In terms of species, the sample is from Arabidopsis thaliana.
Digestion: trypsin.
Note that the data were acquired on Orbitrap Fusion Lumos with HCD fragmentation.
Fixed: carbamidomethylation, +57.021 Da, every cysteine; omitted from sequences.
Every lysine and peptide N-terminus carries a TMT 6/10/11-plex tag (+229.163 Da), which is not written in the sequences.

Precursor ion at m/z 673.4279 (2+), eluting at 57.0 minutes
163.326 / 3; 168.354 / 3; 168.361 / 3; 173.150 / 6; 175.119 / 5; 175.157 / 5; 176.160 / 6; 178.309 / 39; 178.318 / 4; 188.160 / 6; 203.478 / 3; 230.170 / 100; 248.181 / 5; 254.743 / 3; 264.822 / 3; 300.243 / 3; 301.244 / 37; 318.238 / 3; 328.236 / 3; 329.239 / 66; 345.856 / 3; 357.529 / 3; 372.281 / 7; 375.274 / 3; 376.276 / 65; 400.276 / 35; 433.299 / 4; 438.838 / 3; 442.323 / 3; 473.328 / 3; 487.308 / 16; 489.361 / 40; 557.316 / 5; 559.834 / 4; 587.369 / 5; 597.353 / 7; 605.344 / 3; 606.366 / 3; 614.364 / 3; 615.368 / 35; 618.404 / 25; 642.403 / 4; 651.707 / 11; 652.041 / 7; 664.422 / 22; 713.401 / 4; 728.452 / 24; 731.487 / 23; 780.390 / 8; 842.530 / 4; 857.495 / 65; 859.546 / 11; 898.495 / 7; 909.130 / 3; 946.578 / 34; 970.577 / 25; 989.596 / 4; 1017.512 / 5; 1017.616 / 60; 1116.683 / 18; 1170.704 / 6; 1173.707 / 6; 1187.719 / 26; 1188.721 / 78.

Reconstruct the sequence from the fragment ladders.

Neutral precursor mass: 1344.841 Da, from m/z 673.4279 at charge 2+.

y series, C-terminal end first, starting from the mass of water plus a proton (19.018):
y1 376.276: +357.258 = K(+229.16)
y2 489.361: +113.085 = L/I
y3 618.404: +129.043 = E
y4 731.487: +113.083 = L/I
y5 859.546: +128.059 = Q
y6 946.578: +87.032 = S
y7 1017.616: +71.038 = A
Difference between MH+ and the last y ion: 328.23 = V with the terminal +229.16

b ions read from the N-terminal end; the starting point is a proton (1.007):
b1 329.239: +328.232 = V with the terminal +229.16
b2 400.276: +71.037 = A
b3 487.308: +87.032 = S
b4 615.368: +128.060 = Q
b5 728.452: +113.084 = L/I
b6 857.495: +129.043 = E
b7 970.577: +113.082 = L/I
Remaining mass between the last b ion and MH+ - H2O: 357.26 = K(+229.16)

Assigned peptide VASQLEIK, theoretical mass 1344.838 Da. These steps cannot tell L from I.

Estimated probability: 99%
Interpreted peaks: 230.170 [whole tag]; 301.244 [a1]; 329.239 [b1]; 372.281 [a2]; 376.276 [y1]; 400.276 [b2]; 487.308 [b3]; 489.361 [y2]; 587.369 [a4]; 597.353 [b4-18]; 615.368 [b4]; 618.404 [y3]; 664.422 [precursor-18(2+)]; 728.452 [b5]; 731.487 [y4]; 857.495 [b6]; 859.546 [y5]; 946.578 [y6]; 970.577 [b7]; 1017.616 [y7]